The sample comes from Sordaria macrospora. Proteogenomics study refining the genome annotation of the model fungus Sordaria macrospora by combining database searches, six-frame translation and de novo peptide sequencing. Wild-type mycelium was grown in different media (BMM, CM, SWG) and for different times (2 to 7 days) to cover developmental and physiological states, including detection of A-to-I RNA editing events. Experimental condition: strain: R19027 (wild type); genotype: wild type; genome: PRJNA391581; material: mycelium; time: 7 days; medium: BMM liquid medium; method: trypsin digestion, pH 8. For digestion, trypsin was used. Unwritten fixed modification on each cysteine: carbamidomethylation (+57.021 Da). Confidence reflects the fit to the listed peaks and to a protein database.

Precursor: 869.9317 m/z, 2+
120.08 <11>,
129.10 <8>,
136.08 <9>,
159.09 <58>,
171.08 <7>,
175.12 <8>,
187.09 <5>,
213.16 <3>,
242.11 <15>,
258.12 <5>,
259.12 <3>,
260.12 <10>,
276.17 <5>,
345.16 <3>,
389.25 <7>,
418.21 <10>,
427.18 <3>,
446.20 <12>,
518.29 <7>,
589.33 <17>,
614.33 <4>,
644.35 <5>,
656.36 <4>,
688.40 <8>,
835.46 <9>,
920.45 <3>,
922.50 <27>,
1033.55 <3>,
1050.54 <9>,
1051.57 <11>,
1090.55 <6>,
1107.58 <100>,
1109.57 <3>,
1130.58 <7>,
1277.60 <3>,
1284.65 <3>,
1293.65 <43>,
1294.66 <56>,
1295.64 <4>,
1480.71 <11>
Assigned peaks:
ion	m/z
y1	175.12
y2	276.17
y3	389.25
y4	518.29
y5	589.33
y6	688.40
y7	835.46
y8	922.50
y9	1050.54
y10	1107.58
y11	1293.65
b3	260.12
b4	446.20
y10-NH3	1090.55
b2-H2O	171.08
b3-H2O	242.11
a4	418.21
AW internal	258.12
immonium F	120.08
immonium W	159.09
y11 isotope	1294.66
Suggested sequence: TSAWWGQSFVAELTR (confidence 99%)
Mods: none
Molecular formula: C80H115N21O23
Calculated monoisotopic mass: 1737.8475 Da
Explained intensity: 82%
Backbone bonds with an ion: 12 of 14
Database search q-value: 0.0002
Species: Sordaria macrospora
Termini: one end was not made by the enzyme